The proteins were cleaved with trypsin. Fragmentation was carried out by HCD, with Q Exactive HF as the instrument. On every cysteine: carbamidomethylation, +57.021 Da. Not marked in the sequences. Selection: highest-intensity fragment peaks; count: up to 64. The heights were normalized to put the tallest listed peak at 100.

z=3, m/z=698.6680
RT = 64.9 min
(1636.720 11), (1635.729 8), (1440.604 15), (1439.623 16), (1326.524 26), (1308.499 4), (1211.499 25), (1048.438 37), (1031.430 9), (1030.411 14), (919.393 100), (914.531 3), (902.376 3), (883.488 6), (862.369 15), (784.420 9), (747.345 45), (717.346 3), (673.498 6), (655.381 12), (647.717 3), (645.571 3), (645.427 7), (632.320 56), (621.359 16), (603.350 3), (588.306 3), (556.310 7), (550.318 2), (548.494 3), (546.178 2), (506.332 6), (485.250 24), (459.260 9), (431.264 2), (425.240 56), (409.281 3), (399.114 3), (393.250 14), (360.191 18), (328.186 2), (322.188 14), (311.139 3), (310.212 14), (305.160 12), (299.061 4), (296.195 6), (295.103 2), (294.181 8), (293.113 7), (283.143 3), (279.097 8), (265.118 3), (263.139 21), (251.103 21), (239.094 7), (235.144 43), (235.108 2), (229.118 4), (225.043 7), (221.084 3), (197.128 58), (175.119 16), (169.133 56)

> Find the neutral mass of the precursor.
Applying (m/z − 1.00728) × 3 yields 2092.982 Da.

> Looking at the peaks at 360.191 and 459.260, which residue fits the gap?
Peak-to-peak difference 99.069; matches valine (V), residue mass 99.068.

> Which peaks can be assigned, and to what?
y7 919.393
internal-PV 197.128
internal-PVIN(+0.98) 425.240
internal-PV-CO 169.133
y4 632.320
y5 747.345
a2 235.144
y8 1048.438
y10 1326.524
y9 1211.499
y3 485.250
internal-N(+0.98)Y-CO 251.103
b2 263.139
b3 360.191
y1 175.119
internal-PVPVIN(+0.98) 621.359
y11 1439.623
y6 862.369
internal-PVPV 393.250
y2 322.188
internal-PVI 310.212
b6 655.381
y2-NH3 305.160
y13 M+1 1636.720
b4 459.260
internal-N(+0.98)Y 279.097
y13 1635.729
internal-PVP 294.181
b5 556.310
internal-YE 293.113
internal-PVPVI 506.332
b8 883.488
internal-VPV 296.195
internal-IN(+0.98) 229.118
internal-FY 311.139
internal-YE-CO 265.118
internal-PVIN(+0.98)Y 588.306
internal-FY-CO 283.143
y7-NH3 902.376
internal-PVIN(+0.98)YE 717.346
internal-VPVI 409.281
internal-VIN(+0.98) 328.186
a4 431.264

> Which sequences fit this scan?
* VYPVPVIN(+0.98)YEGDDFYFR (99%)

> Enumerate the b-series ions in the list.
b2, b3, b4, b5, b6 and b8.

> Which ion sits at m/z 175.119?
m/z: 175.119 | Ion: y1 | Description: the last residue (R), charge 1+